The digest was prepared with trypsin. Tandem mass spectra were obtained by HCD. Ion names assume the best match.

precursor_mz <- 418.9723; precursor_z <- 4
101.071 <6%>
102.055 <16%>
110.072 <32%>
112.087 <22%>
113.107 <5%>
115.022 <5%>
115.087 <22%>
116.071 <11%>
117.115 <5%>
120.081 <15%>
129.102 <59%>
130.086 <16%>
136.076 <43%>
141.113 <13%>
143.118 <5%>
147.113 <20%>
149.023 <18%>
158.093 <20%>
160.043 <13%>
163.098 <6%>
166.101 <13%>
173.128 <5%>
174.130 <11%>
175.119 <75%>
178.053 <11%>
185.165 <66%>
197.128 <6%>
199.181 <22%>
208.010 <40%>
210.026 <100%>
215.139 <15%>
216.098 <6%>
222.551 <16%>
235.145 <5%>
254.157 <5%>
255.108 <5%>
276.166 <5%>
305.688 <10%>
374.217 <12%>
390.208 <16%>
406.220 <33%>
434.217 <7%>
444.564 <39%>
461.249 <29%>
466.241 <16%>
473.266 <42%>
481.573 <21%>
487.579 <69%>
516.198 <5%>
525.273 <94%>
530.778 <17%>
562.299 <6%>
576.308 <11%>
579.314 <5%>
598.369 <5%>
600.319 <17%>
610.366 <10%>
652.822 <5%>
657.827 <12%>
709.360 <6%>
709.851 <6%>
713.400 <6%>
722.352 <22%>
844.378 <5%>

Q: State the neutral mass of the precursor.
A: That works out to 1671.860 Da: (m/z − 1.00728) × 4.

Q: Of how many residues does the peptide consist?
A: 14 residues.

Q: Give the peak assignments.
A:
175.12,y1+
374.22,y3+
461.25,y4+
473.27,y8++
530.78,y9++
406.22,y10+++
444.56,y11+++
487.58,y12+++
525.27,y13+++
158.09,y1-NH3+
600.32,y5-NH3+
713.40,y6-NH3+
657.83,y11-NH3++
722.35,y12-NH3++
185.17,a2+
216.10,int SQ
101.07,imm. Q
102.06,imm. E
112.09,imm. R-NH3

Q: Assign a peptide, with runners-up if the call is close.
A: VIEDRDSQLRSQAR, 99%

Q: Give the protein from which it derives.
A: Nuclear pore complex protein Nup93 (NUP93, Q8N1F7), residues 777 to 790.

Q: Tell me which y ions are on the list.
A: y1, y3, y4, y8, y9, y10, y11, y12 and y13.

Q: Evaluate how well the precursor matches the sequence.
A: m/z calculated: 418.9736. Resulting error: -3.1 ppm.